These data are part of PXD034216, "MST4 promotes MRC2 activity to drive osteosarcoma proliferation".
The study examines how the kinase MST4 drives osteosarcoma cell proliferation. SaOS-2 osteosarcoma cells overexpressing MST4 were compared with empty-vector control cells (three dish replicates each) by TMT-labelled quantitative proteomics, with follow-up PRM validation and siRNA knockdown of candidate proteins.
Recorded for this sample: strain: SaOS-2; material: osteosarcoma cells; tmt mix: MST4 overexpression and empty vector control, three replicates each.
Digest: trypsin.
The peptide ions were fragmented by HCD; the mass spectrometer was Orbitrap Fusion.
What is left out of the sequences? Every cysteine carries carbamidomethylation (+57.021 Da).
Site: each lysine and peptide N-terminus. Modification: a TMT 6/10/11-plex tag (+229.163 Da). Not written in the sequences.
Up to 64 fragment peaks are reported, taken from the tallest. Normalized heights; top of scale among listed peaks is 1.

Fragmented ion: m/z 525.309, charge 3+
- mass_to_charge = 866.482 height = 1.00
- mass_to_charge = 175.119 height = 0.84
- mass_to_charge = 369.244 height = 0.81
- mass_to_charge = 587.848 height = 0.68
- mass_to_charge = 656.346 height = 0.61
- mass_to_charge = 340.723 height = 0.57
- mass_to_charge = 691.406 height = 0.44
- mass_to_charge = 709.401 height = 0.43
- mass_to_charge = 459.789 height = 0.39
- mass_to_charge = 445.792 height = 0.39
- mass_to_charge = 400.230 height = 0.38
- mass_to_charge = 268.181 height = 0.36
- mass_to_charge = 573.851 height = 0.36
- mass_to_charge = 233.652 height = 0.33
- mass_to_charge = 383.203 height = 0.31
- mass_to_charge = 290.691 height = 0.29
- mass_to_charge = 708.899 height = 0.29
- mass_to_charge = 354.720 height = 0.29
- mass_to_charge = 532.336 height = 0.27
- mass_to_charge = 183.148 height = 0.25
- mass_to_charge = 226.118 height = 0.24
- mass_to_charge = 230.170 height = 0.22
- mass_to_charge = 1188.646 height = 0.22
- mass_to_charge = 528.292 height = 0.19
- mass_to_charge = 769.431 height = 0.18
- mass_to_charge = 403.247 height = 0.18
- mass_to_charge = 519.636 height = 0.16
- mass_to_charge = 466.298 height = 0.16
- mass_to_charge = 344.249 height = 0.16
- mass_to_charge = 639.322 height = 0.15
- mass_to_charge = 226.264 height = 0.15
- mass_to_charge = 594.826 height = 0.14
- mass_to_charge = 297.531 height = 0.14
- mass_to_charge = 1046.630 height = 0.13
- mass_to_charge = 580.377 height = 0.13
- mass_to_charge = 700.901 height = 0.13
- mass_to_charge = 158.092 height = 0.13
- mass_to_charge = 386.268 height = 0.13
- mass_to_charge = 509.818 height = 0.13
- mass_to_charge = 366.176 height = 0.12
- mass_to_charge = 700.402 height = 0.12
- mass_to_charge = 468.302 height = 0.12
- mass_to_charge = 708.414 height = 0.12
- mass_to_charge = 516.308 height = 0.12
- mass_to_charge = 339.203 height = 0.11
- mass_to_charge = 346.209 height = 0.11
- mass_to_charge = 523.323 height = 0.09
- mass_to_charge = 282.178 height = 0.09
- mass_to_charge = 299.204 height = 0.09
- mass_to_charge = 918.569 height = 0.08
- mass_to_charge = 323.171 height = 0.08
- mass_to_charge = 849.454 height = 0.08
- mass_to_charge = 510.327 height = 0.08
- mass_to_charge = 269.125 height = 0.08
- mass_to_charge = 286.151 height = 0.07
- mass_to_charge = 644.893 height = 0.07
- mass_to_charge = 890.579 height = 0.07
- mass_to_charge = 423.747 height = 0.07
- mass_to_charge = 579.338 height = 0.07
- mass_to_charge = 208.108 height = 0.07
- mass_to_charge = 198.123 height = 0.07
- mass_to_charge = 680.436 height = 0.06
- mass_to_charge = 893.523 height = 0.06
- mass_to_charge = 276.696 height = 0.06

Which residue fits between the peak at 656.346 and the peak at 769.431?
The gap amounts to 113.085; the matching residue is leucine or isoleucine (L/I) at residue mass 113.084.

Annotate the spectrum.
175.119 [y1 +R]; 400.230 [y3 +PQ]; 528.292 [y4 +Q]; 656.346 [y5 +Q]; 769.431 [y6 +I]; 866.482 [y7 +P]; 1188.646 [y10 +PPQ]; 594.826 [y10²⁺]; 386.268 [b1 +R]; 580.377 [b3 +PP]; 290.691 [b3²⁺]; 354.720 [b4²⁺ +Q]; 403.247 [b5²⁺ +P]; 918.569 [b6 +I]; 459.789 [b6²⁺]; 1046.630 [b7 +Q]; 587.848 [b8²⁺ +Q]; 700.402 [b10²⁺ +PQ]; 158.092 [y1-NH3]; 286.151 [y2-NH3]; 383.203 [y3-NH3]; 639.322 [y5-NH3]; 849.454 [y7-NH3]; 466.298 [b2-NH3]; 233.652 [b2-NH3²⁺]; 282.178 [b3-NH3²⁺]; 691.406 [b4-NH3]; 346.209 [b4-NH3²⁺]; 579.338 [b8-NH3²⁺]; 890.579 [a6]; 519.636 [p-NH3³⁺]; 198.123 [int. PQ-CO]; 226.118 [int. PQ]; 323.171 [int. PPQ]; 339.203 [int. QPI]; 230.170 [intact tag]; 700.901 [b10²⁺ iso1]

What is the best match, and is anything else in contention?
RPPQPIQQPQR
P(correct): 0.99

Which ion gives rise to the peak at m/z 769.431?
You are looking at y6 at m/z 769.431, which corresponds to the last 6 residues (IQQPQR), charge 1+.

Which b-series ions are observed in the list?
b1, b3, b4, b5, b6, b7, b8 and b10.

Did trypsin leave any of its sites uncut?
Count: 0.